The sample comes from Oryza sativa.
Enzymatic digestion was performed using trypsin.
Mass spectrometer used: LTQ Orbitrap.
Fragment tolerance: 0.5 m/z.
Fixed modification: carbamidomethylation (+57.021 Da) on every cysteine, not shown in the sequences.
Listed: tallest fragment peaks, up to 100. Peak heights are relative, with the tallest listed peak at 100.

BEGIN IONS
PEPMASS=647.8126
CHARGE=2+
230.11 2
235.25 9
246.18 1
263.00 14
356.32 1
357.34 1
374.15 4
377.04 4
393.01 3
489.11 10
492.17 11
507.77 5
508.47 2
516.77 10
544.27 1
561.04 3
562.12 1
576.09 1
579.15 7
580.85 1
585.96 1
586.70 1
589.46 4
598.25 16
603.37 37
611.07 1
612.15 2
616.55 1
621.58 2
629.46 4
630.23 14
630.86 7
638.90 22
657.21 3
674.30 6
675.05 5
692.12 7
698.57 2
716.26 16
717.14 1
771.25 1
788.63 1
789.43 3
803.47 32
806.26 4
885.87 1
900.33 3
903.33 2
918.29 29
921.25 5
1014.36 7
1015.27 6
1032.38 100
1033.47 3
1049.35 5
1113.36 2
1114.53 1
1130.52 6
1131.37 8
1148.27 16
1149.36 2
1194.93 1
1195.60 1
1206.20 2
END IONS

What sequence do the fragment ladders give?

The precursor at m/z 647.8126 with charge 2+ has a neutral mass of 1293.611 Da.

y series, read from the C-terminus, beginning at water plus a proton (19.018):
y ion 374.15: +355.13 = a gap, left open
y ion 489.11: +114.96 = D
y ion 603.37: +114.26 = N
y ion 716.26: +112.89 = L/I
y ion 803.47: +87.21 = S
y ion 918.29: +114.82 = D
y ion 1032.38: +114.09 = N
Subtracting the last y ion from MH+: 262.24 = possibly D + F, or D + M(+15.99), or M + M, or V + Y (order not shown)

b ladder, read from the N-terminal end, beginning with a proton (1.007):
b2 263.00: +261.99 = possibly D + F, or D + M(+15.99), or M + M, or V + Y (order not shown)
b3 377.04: +114.04 = N
b4 492.17: +115.13 = D
b5 579.15: +86.98 = S
b6 692.12: +112.97 = L/I
b7 806.26: +114.14 = N
b8 921.25: +114.99 = D
b9 1049.35: +128.10 = K/Q
b10 1148.27: +98.92 = V
What is left from the last b ion to MH+ less water: 128.34 = K/Q

The steps fix <gap 261.99>NDSLND(K/Q)V(K/Q), where a mass stands for residues that they leave open. L = Leu or Ile.

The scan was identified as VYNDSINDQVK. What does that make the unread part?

Gap 261.99 -> VY (262.132)
Its calculated mass is 1293.620 Da, and the precursor gives 1293.611.

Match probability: 99%
Annotation: 263.00: b2, 374.15: y3, 377.04: b3, 489.11: y4, 492.17: b4, 507.77: y9-18^2+, 516.77: y9^2+, 561.04: b5-18, 579.15: b5, 598.25: y10^2+, 603.37: y5, 638.90: precursor-18^2+, 674.30: b6-18, 692.12: b6, 716.26: y6, 717.14: y6 M+1, 803.47: y7, 806.26: b7, 900.33: y8-18, 918.29: y8, 921.25: b8, 1014.36: y9-18, 1032.38: y9, 1033.47: y9 M+1, 1049.35: b9, 1130.52: b10-18, 1131.37: b10-17, 1148.27: b10, 1149.36: b10 M+1